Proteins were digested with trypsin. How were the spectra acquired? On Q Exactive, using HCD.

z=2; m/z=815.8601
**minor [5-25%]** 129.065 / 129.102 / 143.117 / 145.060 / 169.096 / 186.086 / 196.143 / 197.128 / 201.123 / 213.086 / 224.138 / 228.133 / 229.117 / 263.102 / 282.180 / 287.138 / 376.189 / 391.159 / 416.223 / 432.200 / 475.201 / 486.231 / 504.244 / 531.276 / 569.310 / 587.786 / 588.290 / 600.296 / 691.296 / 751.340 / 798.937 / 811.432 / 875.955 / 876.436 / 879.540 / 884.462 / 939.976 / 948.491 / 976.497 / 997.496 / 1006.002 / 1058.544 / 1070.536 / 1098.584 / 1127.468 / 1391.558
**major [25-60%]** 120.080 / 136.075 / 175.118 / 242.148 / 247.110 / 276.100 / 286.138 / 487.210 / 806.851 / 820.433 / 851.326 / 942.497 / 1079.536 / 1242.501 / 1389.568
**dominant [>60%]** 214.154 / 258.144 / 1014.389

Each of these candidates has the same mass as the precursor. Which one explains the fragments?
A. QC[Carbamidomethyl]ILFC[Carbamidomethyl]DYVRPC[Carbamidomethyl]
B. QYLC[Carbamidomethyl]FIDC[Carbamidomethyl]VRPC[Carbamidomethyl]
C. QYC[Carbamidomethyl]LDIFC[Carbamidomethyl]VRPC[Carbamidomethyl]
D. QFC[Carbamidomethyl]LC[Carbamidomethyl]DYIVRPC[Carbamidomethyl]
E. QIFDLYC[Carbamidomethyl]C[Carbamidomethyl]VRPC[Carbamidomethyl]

Option E: QIFDLYC[Carbamidomethyl]C[Carbamidomethyl]VRPC[Carbamidomethyl]. Count the b and y ions that match: 3 for A, 4 for B, 4 for C, 3 for D and 10 for E.

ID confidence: 99%
Annotated peaks: y2+ 276.100, y3+ 432.200, y5+ 691.296, y6+ 851.326, y7+ 1014.389, y8+ 1127.468, y9+ 1242.501, y10+ 1389.568, b2+ 242.148, b4+ 504.244, b2-H2O+ 224.138, b4-H2O+ 486.231, b5-NH3+ 600.296, a2+ 214.154, precursor-H2O++ 806.851, int. DL-CO 201.123, int. DL 229.117, int. FD 263.102, imm(F) 120.080, imm(Y) 136.075